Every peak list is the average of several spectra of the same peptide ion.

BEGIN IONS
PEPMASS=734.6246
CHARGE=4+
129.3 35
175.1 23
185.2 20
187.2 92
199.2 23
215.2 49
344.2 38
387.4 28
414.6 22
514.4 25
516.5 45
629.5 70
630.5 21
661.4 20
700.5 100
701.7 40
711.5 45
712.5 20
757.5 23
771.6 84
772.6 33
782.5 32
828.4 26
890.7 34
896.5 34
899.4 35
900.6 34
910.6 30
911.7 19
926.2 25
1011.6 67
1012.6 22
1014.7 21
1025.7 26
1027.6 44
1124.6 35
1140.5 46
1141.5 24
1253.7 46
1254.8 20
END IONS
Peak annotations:
- y1 +R, 175.1
- y3 +LV, 387.4
- y4 +E, 516.5
- y5 +L, 629.5
- y6 +A, 700.5
- y7 +A, 771.6
- y8 +E, 900.6
- y9 +N, 1014.7
- b8, 757.5
- b9 +A, 828.4
- b9++, 414.6
- b10 +A, 899.4
- b11 +Q, 1027.6
- b11++, 514.4
- b12 +I, 1140.5
- b18++, 890.7
- b19++ +A, 926.2
- a2, 129.3
- y5 isotope, 630.5
- y6 isotope, 701.7
- y7 isotope, 772.6
- b12 isotope, 1141.5
Proposed peptides:
- GVHAM[Oxidation]GGMAAQIPIKDDAAANEAALELVR (confidence 70%)
- GVHAMGGM[Oxidation]AAQIPIKDDAAANEAALELVR (confidence 25%)
Source protein: Malate synthase, glyoxysomal (LIP, P49081)
Protein positions: 333-361

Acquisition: This sample is of Zea mays origin. Acquired with HCD fragmentation. Expect fragment mass errors of up to 0.5 m/z.